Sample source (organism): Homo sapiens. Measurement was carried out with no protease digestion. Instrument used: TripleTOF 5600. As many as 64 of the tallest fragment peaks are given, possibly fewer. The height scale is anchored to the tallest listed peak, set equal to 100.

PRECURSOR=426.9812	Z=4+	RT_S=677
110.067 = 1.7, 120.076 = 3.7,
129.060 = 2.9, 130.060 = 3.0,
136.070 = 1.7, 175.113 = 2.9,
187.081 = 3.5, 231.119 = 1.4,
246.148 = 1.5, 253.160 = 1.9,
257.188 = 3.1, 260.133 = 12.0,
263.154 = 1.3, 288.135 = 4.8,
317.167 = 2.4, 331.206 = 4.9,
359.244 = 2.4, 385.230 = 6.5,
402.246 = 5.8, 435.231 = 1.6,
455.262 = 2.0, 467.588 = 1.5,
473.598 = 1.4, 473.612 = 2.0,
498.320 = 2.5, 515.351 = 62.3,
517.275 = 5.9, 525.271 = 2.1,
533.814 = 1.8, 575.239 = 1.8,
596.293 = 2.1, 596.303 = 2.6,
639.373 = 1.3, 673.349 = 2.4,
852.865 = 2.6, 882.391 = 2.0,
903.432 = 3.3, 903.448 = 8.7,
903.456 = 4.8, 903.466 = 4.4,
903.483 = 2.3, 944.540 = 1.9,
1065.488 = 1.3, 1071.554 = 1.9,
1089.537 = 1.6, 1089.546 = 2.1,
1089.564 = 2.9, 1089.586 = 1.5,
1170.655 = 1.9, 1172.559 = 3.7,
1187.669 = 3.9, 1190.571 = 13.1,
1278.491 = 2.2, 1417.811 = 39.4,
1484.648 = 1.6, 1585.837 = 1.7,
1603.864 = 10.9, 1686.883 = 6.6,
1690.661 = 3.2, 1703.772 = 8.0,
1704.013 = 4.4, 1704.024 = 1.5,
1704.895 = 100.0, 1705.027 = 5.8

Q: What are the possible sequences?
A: TWTESRWKDIRAR
P(correct): 99%
Alternatives: -

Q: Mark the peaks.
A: 175.113 is y1, 246.148 is y2, 260.133 is a2, 288.135 is b2, 385.230 is y3-17, 402.246 is y3, 435.231 is b10^3, 498.320 is y4-17, 515.351 is y4, 944.540 is y7, 1170.655 is y9-17, 1172.559 is b9-18, 1187.669 is y9, 1190.571 is b9, 1417.811 is y11, 1585.837 is y12-18, 1603.864 is y12, 1704.895 is parent